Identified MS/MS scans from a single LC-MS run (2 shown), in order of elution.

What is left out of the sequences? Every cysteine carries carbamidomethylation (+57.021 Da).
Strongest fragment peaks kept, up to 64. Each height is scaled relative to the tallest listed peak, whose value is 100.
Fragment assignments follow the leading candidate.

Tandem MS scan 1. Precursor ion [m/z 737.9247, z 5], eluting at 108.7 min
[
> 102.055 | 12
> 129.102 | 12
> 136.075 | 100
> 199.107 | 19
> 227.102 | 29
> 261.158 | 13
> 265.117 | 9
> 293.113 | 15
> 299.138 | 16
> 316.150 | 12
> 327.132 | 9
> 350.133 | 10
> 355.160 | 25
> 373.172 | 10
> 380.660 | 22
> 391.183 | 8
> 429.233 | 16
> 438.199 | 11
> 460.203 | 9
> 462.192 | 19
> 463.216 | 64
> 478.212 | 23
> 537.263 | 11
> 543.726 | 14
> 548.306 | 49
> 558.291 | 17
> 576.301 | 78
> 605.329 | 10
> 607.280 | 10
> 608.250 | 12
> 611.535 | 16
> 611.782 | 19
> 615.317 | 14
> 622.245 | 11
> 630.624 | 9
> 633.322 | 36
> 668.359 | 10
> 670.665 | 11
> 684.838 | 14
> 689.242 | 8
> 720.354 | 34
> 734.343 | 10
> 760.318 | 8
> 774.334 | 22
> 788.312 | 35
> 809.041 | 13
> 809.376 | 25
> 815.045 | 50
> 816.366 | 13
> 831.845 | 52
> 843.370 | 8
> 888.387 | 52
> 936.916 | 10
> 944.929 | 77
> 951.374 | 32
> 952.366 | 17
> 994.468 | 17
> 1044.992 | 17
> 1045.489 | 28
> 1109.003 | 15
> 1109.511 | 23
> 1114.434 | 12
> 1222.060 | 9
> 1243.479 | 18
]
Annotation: 373.172 -> y9+++; 774.334 -> y12++; 831.845 -> y13++; 888.387 -> y14++; 944.929 -> y15++; 994.468 -> y16++; 1044.992 -> y17++; 1109.003 -> y18++; 1222.060 -> y20++; 815.045 -> y20+++; 689.242 -> b6+; 788.312 -> b7+; 951.374 -> b8+; 1114.434 -> b9+; 1243.479 -> b10+; 622.245 -> b10++; 129.102 -> y1-H2O+; 760.318 -> a7+; 355.160 -> internal PEQ; 668.359 -> internal PEQTVL; 102.055 -> immonium E; 136.075 -> immonium Y; 1045.489 -> y17++ M+1; 1109.511 -> y18++ M+1
Candidate peptides:
1) GCYHNGVYYEPEQTVLIDNCRQQCTCHVGK | 90%

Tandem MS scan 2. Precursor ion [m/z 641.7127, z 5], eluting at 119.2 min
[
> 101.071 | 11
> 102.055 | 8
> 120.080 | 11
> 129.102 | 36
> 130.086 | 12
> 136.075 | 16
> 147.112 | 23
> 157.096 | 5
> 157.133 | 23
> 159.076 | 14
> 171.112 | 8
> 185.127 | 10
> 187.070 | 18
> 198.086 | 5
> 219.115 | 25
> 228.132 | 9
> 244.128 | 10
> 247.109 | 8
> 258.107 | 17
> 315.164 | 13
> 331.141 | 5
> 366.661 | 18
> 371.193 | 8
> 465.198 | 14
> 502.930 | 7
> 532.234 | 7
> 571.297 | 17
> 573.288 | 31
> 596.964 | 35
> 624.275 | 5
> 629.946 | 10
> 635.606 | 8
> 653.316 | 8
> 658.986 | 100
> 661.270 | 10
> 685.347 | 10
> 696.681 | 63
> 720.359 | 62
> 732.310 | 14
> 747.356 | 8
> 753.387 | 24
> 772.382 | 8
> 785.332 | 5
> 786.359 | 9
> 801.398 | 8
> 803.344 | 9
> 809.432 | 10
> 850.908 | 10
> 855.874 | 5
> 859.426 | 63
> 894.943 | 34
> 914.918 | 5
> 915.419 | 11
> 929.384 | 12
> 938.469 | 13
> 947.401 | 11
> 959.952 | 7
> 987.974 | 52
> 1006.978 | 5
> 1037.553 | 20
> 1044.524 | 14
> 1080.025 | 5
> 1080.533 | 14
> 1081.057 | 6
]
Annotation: 147.112 -> y1+; 753.387 -> y13++; 859.426 -> y15++; 573.288 -> y15+++; 894.943 -> y16++; 596.964 -> y16+++; 987.974 -> y18++; 658.986 -> y18+++; 1044.524 -> y19++; 696.681 -> y19+++; 720.359 -> y20+++; 772.382 -> y22+++; 801.398 -> y23+++; 129.102 -> y1-H2O+; 130.086 -> y1-NH3+; 850.908 -> y15-NH3++; 157.096 -> internal GV; 157.133 -> internal AL-CO; 159.076 -> internal SA; 171.112 -> internal VA; 185.127 -> internal AL; 187.070 -> internal GE; 228.132 -> internal GVA; 244.128 -> internal SGV; 258.107 -> internal QE; 315.164 -> internal ASGV; 371.193 -> internal ALGE; 101.071 -> immonium Q; 102.055 -> immonium E; 136.075 -> immonium Y
Candidate peptides:
1) (carb)-GSSAQEEASGVALGEAPDHSYESLRVTSAQK | 90%

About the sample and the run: The material is from Homo sapiens. Recorded for this sample: material: colorectal tissue, microdissected cells (FFPE); clinical group: normal mucosa. Method used for fragmentation: HCD.